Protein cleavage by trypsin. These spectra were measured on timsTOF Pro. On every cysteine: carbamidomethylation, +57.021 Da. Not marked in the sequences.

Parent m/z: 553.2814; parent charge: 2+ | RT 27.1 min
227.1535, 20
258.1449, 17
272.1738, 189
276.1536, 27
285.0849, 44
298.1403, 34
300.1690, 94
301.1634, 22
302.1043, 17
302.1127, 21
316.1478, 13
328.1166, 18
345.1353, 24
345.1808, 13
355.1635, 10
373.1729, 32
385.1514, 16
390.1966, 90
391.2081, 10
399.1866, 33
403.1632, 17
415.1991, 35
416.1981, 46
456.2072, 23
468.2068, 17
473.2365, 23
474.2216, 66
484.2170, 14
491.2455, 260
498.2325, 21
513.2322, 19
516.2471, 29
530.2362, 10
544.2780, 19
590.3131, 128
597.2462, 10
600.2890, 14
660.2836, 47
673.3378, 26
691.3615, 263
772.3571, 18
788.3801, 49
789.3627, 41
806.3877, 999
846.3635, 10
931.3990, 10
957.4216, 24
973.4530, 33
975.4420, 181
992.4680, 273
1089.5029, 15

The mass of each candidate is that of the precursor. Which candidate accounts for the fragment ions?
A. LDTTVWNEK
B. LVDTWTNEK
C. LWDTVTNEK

C. Matched b and y ions stand at 3 for A, 4 for B and 10 for C.

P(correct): 99%
Ions assigned: y2-H2O at 258.1449, a2 at 272.1738, y2 at 276.1536, internal-DTV-H2O at 298.1403, b2 at 300.1690, internal-WD at 302.1127, internal-DTV at 316.1478, y3-NH3 at 373.1729, internal-WDT-H2O at 385.1514, y3 at 390.1966, internal-WDT at 403.1632, b3 at 415.1991, y4-H2O at 473.2365, y4-NH3 at 474.2216, y4 at 491.2455, b4-H2O at 498.2325, b4 at 516.2471, precursor-H2O++ at 544.2780, y5 at 590.3131, y6 at 691.3615, y7-H2O at 788.3801, y7-NH3 at 789.3627, y7 at 806.3877, y8-NH3 at 975.4420, y8 at 992.4680